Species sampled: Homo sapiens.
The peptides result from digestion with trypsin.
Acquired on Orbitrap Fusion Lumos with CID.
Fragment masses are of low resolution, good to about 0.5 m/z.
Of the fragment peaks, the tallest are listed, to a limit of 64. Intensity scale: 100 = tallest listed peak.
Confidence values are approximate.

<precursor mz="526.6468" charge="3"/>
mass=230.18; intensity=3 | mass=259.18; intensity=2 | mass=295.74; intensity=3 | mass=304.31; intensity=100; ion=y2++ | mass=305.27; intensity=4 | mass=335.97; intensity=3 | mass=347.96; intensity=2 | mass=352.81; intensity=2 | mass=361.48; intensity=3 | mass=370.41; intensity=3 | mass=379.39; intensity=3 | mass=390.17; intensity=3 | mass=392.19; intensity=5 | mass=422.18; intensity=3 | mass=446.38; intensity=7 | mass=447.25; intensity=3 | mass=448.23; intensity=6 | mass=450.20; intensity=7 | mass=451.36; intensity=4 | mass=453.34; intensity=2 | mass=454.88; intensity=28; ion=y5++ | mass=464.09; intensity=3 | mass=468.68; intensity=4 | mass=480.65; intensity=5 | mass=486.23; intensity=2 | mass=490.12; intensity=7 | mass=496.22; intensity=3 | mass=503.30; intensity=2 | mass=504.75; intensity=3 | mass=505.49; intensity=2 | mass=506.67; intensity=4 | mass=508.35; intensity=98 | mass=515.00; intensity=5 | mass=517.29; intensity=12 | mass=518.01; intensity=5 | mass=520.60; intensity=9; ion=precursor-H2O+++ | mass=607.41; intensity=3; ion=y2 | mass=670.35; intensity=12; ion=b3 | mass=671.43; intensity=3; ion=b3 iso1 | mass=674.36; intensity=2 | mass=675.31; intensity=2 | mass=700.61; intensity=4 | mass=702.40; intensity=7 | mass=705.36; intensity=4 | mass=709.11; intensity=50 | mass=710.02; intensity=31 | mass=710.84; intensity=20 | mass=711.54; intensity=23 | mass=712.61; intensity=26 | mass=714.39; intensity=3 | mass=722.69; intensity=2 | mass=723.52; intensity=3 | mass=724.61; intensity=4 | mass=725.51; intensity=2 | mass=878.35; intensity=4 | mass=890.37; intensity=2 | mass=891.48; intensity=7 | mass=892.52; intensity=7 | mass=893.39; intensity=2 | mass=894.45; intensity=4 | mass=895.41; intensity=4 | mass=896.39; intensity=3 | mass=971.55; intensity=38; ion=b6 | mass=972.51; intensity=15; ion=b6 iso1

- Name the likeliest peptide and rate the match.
    (tmtpro)-HVESVDK(tmtpro)R [85%]
  other [15%]

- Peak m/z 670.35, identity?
  The peak at m/z 670.35 comes from b3, that is, the first 3 residues (HVE), charge 1+.

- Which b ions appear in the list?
  b3 and b6.